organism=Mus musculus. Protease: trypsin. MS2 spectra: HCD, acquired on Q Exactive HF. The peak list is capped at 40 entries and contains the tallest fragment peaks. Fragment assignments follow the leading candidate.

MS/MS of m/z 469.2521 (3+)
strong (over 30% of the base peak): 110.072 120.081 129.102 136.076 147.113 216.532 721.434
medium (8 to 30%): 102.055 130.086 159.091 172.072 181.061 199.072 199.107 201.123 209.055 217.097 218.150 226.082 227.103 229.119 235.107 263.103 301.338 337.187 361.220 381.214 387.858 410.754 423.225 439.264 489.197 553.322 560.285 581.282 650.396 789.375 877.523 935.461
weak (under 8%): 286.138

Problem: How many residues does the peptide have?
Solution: Length: 13 residues.

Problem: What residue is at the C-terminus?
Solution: K (lysine).

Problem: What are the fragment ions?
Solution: 147.11 [y1 +K] | 650.40 [y5] | 721.43 [y6 +A] | 361.22 [y6(2+)] | 410.75 [y7(2+) +V] | 877.52 [y8 +G] | 439.26 [y8(2+)] | 553.32 [y10(2+) +DL] | 172.07 [b2 +NG] | 129.10 [y1-18] | 130.09 [y1-17] | 286.14 [internal DLG] | 102.06 [imm E] | 120.08 [imm F]

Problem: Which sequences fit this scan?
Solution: NGEDLGVAFRISK
Assignment confidence: very strong
Also possible: nothing close